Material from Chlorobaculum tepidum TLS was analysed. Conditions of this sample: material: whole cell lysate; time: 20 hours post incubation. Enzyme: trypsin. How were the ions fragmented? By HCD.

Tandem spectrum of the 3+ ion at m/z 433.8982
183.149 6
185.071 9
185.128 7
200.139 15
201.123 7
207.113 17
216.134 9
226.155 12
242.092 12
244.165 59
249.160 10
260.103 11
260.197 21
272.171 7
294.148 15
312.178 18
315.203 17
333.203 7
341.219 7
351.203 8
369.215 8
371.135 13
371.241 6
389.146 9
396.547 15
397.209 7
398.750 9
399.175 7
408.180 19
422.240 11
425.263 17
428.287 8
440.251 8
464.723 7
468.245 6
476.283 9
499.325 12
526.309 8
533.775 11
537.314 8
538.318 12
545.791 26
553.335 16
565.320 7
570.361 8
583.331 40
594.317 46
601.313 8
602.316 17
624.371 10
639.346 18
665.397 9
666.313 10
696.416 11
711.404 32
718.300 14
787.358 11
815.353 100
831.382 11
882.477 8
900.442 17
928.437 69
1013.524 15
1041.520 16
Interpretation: SKW[+15.9949]GEIGTLHR, 0.40
Peaks accounted for: b2 = 216.134; y2 = 312.178; y3 = 425.263; y4 = 526.309; y9-18^2+ = 533.775; y5-18 = 565.320; y5 = 583.331; y6 = 696.416; y8 = 882.477